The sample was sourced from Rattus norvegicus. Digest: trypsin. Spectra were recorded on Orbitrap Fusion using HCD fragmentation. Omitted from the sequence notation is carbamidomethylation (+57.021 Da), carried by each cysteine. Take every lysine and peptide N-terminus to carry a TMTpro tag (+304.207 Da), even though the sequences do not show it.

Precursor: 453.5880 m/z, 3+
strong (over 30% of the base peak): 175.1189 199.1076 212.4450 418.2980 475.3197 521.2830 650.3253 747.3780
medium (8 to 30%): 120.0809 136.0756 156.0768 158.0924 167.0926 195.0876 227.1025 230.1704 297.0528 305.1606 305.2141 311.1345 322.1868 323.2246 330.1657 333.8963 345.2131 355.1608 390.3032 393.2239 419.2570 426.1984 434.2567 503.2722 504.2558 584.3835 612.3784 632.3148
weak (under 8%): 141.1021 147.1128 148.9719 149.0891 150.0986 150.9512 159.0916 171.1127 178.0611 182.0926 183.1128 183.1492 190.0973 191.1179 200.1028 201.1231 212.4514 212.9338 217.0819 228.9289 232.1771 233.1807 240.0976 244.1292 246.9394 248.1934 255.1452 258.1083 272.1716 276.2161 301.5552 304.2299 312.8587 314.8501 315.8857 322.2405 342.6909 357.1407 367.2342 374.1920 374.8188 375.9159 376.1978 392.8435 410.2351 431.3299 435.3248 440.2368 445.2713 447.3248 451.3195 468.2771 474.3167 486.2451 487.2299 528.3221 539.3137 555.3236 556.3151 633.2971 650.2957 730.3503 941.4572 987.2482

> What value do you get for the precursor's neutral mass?
It comes to 1357.742 Da, via (m/z − 1.00728) × 3.

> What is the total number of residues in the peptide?
Its length is 9 residues.

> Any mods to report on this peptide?
No modification to report.

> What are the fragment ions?
imm(F) = 120.0809, y1-NH3 = 158.0924, internal-GH-CO = 167.0926, y1 = 175.1189, internal-GH = 195.0876, internal-PE-CO = 199.1076, internal-QA = 200.1028, internal-PE = 227.1025, internal-EQ-H2O = 240.0976, internal-EQ = 258.1083, y2-NH3 = 305.1606, tag ion = 305.2141, y2 = 322.1868, internal-PEQ = 355.1608, y6^2 = 374.1920, y3-NH3 = 376.1978, a1 = 390.3032, y3 = 393.2239, b1 = 418.2980, internal-PEQA = 426.1984, a2 = 447.3248, b2 = 475.3197, y4-H2O = 503.2722, y4-NH3 = 504.2558, y4 = 521.2830, a3 = 584.3835, b3 = 612.3784, y5-H2O = 632.3148, y5-NH3 = 633.2971, y5 = 650.3253, y6-NH3 = 730.3503, y6 = 747.3780, y8 = 941.4572

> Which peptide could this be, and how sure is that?
IGHPEQAFR
Match confidence: firm
Competing matches: -

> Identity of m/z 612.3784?
The ion b3 gives the peak at m/z 612.3784; it corresponds to the first 3 residues (IGH), charge 1+.